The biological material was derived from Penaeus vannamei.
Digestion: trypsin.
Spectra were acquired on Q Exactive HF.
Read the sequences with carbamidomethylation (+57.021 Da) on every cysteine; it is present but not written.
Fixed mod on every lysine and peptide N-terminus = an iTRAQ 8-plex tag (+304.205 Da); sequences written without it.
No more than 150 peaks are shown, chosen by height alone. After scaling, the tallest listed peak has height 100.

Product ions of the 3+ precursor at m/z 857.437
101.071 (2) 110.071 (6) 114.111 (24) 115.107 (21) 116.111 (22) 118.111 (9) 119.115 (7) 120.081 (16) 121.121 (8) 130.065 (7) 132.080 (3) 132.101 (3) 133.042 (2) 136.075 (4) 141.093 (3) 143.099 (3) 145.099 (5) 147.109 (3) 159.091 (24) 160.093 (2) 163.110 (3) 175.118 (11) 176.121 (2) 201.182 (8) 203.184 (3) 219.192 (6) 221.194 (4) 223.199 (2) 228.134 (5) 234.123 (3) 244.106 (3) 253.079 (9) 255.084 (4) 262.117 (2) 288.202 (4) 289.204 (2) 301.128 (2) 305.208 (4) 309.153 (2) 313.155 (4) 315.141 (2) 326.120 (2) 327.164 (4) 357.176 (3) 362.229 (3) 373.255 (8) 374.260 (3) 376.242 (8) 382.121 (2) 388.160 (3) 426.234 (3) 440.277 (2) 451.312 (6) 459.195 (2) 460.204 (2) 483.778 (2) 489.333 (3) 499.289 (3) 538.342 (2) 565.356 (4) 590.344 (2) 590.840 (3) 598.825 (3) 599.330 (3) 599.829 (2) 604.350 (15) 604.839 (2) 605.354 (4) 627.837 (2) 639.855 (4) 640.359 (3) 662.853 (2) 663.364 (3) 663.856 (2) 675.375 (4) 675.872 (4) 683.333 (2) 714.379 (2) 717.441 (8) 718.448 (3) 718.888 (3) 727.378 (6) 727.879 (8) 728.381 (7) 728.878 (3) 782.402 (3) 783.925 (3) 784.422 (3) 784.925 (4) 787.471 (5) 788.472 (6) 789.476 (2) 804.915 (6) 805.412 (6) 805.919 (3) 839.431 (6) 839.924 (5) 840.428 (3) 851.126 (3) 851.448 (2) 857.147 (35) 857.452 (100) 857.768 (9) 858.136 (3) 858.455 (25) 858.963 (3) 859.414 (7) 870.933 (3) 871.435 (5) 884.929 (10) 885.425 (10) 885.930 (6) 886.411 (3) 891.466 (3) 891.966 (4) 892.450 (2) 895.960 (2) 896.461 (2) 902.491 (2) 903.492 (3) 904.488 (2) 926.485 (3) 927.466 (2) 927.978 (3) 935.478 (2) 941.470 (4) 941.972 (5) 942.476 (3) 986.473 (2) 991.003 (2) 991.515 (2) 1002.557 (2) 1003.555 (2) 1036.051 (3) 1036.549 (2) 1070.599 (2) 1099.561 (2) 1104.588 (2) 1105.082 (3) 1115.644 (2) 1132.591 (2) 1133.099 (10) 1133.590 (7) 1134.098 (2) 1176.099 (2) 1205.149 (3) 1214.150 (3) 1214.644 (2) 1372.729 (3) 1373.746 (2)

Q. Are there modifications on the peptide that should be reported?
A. None to report.

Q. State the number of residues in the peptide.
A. The peptide is 23 residues long.

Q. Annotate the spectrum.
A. 132.101 is y1+ +L, 489.333 is b2+ +AI, 604.350 is b3+ +D, 717.441 is b4+ +I, 1070.599 is b8+, 639.855 is b10++ +HA, 675.375 is b11++ +A, 718.888 is b12++ +S, 804.915 is b14++ +GD, 884.929 is b15++ +C, 941.470 is b16++ +I, 991.003 is b17++ +V, 784.422 is y8-H2O+, 301.128 is GWG internal, 315.141 is WGA internal, 388.160 is SGWG internal, 101.071 is imm(Q), 110.071 is imm(H), 133.042 is imm(C(cam)), 159.091 is imm(W), 114.111 is reporter, 115.107 is reporter, 116.111 is reporter, 118.111 is reporter, 119.115 is reporter, 121.121 is reporter, 160.093 is imm(W) isotope, 605.354 is b3+ isotope, 640.359 is b10++ isotope, 675.872 is b11++ isotope, 718.448 is b4+ isotope, 805.412 is b14++ isotope, 805.919 is b14++ 2nd isotope, 885.425 is b15++ isotope, 885.930 is b15++ 2nd isotope, 941.972 is b16++ isotope, 942.476 is b16++ 2nd isotope

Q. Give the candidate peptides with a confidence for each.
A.
- AIDIPAQGHAASGDCIVSGWGAL: 98%